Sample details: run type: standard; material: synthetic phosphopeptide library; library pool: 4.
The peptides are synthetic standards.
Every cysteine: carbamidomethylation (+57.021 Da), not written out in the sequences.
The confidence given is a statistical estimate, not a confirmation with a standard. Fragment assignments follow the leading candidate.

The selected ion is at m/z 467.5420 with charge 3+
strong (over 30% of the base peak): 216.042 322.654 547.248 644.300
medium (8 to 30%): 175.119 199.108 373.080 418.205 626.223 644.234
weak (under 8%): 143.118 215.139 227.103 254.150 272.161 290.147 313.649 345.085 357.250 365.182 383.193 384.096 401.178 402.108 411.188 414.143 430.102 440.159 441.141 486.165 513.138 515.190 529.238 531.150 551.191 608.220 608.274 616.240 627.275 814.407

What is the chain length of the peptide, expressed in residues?
A total of 11 residues.

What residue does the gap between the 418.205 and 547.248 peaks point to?
The gap comes to 129.043. The residue that fits is glutamate (E), residue mass 129.043.

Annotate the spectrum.
- 175.119: y1 +R
- 290.147: y2 +D
- 418.205: y3 +Q
- 547.248: y4 +E
- 644.300: y5 +P
- 322.654: y5 2+
- 814.407: y7 +GL
- 373.080: b2 +Y(+79.97)E
- 486.165: b3 +L
- 644.234: b5 +TG
- 401.178: y3-NH3
- 529.238: y4-H2O
- 627.275: y5-NH3
- 313.649: y5-H2O 2+
- 626.223: b5-H2O
- 216.042: a1
- 345.085: a2
- 616.240: a5
- 199.108: internal PE-CO
- 215.139: internal LT
- 227.103: internal PE
- 254.150: internal LTG-H2O
- 272.161: internal LTG

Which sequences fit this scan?
Y(+79.97)ELTGLPEQDR
Posterior probability: 99%
Lower-ranked matches: nothing close

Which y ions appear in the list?
y1, y2, y3, y4, y5 and y7.

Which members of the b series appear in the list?
b2, b3 and b5.